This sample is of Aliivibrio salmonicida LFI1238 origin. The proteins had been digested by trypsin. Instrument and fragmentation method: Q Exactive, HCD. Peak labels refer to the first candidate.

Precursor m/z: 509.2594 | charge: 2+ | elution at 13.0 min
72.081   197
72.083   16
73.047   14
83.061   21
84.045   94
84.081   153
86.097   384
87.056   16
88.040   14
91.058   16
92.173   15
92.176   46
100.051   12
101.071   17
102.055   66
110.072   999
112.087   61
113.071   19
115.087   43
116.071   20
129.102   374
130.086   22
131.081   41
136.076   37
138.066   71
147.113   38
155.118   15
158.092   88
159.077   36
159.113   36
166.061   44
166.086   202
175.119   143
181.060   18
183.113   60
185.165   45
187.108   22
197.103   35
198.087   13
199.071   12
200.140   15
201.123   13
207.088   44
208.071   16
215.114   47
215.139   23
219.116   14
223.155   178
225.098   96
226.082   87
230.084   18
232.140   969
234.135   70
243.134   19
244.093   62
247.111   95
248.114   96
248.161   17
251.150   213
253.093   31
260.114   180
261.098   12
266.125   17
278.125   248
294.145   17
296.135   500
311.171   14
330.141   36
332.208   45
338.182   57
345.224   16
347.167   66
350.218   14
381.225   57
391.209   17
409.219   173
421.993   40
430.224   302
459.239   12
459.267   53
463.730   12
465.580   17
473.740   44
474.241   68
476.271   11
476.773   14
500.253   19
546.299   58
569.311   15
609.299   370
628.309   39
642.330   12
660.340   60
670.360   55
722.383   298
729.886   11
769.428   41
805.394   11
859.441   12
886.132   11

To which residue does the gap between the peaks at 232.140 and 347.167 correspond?
The step is 115.027; aspartate (D) has residue mass 115.027 and matches it.

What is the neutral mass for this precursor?
With 1.00728 as the proton mass, (m/z − 1.00728) × 2 = 1016.504 Da.

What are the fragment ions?
72.08 -> imm V | 86.10 -> imm L/I | 88.04 -> imm D | 110.07 -> imm H | 112.09 -> imm R-NH3 | 131.08 -> a2 | 136.08 -> imm Y | 158.09 -> y1-NH3 | 159.08 -> b2 | 175.12 -> y1 | 197.10 -> int(SH-CO) | 207.09 -> int(SH-H2O) | 215.11 -> y2-NH3 | 223.16 -> int(HL-CO) | 225.10 -> int(SH) | 232.14 -> y2 | 251.15 -> int(HL) | 278.13 -> b3-H2O | 296.14 -> b3 | 330.14 -> y3-NH3 | 338.18 -> int(SHL) | 347.17 -> y3 | 350.22 -> int(HLV) | 381.23 -> a4 | 391.21 -> b4-H2O | 409.22 -> b4 | 430.22 -> y7++ | 473.74 -> y8++ | 500.25 -> precursor-H2O++ | 609.30 -> y5 | 722.38 -> y6 | 859.44 -> y7

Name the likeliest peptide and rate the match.
ASHLVYDGR (99%)

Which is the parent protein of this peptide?
Argininosuccinate synthase (argG, B6EMN8), residues 313 to 321.

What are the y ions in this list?
y1, y2, y3, y5, y6, y7 and y8.